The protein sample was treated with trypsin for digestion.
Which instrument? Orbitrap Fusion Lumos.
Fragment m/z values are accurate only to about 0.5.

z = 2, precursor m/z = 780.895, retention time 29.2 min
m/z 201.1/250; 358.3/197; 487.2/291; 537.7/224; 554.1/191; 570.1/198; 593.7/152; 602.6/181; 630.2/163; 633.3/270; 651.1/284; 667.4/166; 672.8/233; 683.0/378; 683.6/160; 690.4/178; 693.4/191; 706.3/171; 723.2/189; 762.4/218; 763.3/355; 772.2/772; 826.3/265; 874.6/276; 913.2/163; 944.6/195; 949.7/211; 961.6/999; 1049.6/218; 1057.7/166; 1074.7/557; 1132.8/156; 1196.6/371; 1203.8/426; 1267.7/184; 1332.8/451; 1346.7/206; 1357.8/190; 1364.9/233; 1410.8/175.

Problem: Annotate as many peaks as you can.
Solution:
mz,ion
690.4,y6
874.6,y8
961.6,y9
1074.7,y10
1203.8,y11
602.6,y11^2
1332.8,y12
358.3,b3
487.2,b4
1357.8,b12
944.6,y9-17
1057.7,y10-17
201.1,a2
772.2,prec-18^2

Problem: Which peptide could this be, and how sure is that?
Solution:
- DIEEISALRDSQGK	almost certain